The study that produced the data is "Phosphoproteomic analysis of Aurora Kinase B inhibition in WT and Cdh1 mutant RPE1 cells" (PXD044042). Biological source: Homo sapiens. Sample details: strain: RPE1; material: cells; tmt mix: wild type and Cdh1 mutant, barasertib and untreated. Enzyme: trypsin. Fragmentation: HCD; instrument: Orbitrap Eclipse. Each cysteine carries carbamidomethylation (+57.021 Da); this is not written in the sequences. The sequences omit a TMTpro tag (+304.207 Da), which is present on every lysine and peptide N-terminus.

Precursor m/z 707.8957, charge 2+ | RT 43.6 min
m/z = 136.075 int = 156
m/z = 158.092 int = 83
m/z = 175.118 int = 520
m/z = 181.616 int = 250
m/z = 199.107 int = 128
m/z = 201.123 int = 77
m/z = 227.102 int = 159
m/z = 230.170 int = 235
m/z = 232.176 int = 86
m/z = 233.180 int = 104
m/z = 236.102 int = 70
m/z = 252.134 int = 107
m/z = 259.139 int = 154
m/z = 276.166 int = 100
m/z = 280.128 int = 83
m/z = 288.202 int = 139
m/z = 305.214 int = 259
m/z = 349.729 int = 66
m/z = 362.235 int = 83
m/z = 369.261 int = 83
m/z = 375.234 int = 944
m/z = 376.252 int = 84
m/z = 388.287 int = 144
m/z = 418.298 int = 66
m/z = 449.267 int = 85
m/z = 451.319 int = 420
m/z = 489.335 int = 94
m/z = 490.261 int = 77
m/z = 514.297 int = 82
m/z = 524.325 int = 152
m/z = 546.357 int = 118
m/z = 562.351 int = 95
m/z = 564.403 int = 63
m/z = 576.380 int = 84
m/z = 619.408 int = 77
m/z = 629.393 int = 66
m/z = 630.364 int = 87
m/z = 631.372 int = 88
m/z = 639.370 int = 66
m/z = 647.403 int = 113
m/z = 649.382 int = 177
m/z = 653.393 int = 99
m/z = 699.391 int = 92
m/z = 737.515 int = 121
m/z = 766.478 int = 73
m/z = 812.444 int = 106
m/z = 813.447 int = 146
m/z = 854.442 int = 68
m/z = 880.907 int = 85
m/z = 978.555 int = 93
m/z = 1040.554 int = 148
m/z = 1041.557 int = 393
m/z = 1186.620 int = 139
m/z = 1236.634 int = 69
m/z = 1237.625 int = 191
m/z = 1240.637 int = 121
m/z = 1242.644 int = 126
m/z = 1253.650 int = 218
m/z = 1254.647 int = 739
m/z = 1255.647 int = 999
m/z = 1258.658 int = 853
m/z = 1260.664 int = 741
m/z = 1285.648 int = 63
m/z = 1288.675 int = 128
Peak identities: 175.118 [y1 +R], 276.166 [y2 +T], 375.234 [y3 +V], 490.261 [y4 +N(+0.98)], 362.235 [b1 +G], 449.267 [b2 +S], 562.351 [b3 +L], 649.382 [b4 +S], 812.444 [b5 +Y], 1040.554 [b7 +LN(+0.98)], 158.092 [y1-NH3], 259.139 [y2-NH3], 631.372 [b4-H2O], 136.075 [Y immonium], 305.214 [tag ion]
Peptide call: GSLSYLN(+0.98)VTR
Match probability: 0.99
PTMs: deamidation on N7
Elemental formula: C56[13C]7H104N14[15N]2O20
Error: -1.4 ppm
Matched intensity: 26%
Protein match: Cathepsin D (CTSD, P07339)
Organism: Homo sapiens
Measured neutral mass: 1413.777 Da